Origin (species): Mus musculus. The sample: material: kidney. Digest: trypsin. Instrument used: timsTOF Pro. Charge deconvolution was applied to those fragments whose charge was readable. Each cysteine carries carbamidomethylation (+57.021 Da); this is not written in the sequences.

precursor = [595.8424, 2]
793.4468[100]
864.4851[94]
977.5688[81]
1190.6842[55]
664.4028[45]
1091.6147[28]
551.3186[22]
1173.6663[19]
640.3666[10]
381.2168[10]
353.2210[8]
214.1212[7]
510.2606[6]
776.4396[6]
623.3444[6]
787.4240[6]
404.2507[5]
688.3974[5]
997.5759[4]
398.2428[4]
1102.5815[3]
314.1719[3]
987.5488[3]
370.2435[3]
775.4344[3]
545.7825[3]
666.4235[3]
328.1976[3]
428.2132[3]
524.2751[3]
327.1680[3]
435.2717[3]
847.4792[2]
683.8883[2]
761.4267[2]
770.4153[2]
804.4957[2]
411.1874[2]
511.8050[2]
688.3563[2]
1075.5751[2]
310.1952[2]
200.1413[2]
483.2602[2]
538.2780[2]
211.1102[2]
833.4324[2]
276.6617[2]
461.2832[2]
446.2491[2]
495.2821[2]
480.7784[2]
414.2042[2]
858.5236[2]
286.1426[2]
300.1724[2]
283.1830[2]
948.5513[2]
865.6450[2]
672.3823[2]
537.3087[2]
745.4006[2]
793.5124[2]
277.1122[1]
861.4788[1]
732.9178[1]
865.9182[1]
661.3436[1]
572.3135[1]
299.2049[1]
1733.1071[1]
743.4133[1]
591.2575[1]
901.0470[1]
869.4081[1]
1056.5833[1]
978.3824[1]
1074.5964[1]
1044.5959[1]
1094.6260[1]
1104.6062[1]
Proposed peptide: VNLAELFK[Lactyl]GK, probability 65%; alternatively VNLAELFKGK[Lactyl], probability 20%
These differ only in where the modification sits.
Protein's organism: Mus musculus
Neutral mass: 1189.670 Da
Assigned peaks for the first candidate:
- 404.2507: y3
- 551.3186: y4
- 664.4028: y5
- 793.4468: y6
- 864.4851: y7
- 977.5688: y8
- 1091.6147: y9
- 214.1212: b2
- 398.2428: b4
- 640.3666: b6
- 987.5488: b8
- 775.4344: y6-18
- 480.7784: y8-17^2+
- 1074.5964: y9-17
- 537.3087: y9-18^2+
- 381.2168: b4-17
- 510.2606: b5-17
- 623.3444: b6-17
- 770.4153: b7-17
- 299.2049: a3
- 370.2435: a4
- 1190.6842: precursor
- 314.1719: int. LAE
- 428.2132: int. NLAE